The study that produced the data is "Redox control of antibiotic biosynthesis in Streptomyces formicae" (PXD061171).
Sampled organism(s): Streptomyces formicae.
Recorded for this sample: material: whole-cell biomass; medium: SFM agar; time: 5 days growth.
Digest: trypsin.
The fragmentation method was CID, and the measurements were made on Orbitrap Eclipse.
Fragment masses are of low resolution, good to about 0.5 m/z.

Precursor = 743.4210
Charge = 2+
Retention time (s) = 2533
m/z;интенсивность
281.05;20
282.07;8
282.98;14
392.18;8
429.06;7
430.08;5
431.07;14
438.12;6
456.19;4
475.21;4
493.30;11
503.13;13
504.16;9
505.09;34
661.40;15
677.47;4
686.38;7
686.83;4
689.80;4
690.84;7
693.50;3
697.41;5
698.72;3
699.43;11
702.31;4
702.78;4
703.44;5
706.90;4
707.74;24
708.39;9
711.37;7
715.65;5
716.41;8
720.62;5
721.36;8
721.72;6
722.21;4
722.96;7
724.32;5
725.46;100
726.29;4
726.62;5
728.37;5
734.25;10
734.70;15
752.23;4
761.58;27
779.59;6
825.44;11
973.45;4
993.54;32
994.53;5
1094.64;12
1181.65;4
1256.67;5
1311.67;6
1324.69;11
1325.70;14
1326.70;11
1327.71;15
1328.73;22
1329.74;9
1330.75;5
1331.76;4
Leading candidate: [TMTpro]-STPAPQSPAVAR, very high
Mods: a TMTpro tag on the N-terminus; Formula: C58[13C]7H109N17[15N]2O20; Calculated monoisotopic mass: 1484.8272 Da; Precursor error: +0.2 ppm; Intensity explained: 20%; Bonds covered: 6 of 11; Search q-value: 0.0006; Protein: Uncharacterized protein (KY5_3090, A0A291Q967); Position in protein: 34-45; Species: Streptomyces formicae; Precursor neutral mass: 1484.827 Da; Residues whose order the peaks leave open: P3-A4, Q6-S7, P8-A11
Assigned peaks: b1+ (392.18) | b2-H2O+ (475.21) | b2+ (493.30) | b4+ (661.40) | y7-NH3+ (711.37) | y7+ (728.37) | prec-H2O++ (734.70) | y8+ (825.44) | b7+ (973.45) | y10+ (993.54) | y10+ isotope (994.53) | y11+ (1094.64) | b11+ (1311.67)